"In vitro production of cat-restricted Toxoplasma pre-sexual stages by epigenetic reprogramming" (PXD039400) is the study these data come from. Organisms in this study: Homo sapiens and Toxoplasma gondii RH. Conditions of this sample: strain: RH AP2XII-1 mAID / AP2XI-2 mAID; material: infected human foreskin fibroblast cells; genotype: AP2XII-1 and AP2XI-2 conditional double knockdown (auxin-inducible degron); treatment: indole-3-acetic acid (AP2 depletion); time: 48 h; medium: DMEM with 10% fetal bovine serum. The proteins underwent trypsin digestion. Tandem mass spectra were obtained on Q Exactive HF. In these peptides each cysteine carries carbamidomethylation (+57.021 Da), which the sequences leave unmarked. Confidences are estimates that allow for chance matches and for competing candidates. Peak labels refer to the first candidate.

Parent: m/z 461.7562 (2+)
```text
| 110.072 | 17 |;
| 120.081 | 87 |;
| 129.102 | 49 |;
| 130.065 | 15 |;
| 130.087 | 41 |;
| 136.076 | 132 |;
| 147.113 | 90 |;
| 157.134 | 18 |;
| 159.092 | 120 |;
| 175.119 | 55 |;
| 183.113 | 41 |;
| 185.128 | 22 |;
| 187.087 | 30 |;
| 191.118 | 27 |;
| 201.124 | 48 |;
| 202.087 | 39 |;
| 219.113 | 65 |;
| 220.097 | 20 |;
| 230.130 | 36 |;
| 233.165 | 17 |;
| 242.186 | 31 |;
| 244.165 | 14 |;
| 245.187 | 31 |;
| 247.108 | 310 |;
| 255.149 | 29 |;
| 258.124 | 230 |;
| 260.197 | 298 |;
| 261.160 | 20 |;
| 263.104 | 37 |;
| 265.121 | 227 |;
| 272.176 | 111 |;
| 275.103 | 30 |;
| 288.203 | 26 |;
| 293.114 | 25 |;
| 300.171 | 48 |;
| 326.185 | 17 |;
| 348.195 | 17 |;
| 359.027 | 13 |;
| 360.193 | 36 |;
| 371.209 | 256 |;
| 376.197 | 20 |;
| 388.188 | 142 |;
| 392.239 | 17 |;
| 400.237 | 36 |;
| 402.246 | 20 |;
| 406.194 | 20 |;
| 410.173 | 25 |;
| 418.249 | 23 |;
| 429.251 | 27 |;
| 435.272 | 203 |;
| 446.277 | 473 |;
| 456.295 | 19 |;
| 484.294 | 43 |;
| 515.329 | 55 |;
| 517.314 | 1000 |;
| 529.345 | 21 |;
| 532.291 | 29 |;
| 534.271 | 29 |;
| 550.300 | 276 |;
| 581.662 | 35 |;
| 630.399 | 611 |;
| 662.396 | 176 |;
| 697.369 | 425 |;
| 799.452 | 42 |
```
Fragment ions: 517.314 y4, 630.399 y5, 446.277 y3, 260.197 y2, 371.209 internal LAW, 258.124 internal AW, 265.121 a2, 388.188 b3-H2O, 136.076 imm(Y), 159.092 imm(W), 272.176 internal WL-CO, 147.113 y1, 129.102 y1-H2O, 300.171 internal WL, 484.294 internal LAWL, 130.087 y1-NH3, 230.130 internal AW-CO, 242.186 y2-H2O, 275.103 b2-H2O, 534.271 internal YLAW, 429.251 y3-NH3, 293.114 b2, 185.128 internal LA, 406.194 b3, 157.134 internal LA-CO, 348.195 internal YLA
Putative peptide: EYLAWLK
Conf.: confident
Not ruled out: none
Error: +2.0 ppm
Protein match: Glycoprotein (BN1205_031090, B9PZL6)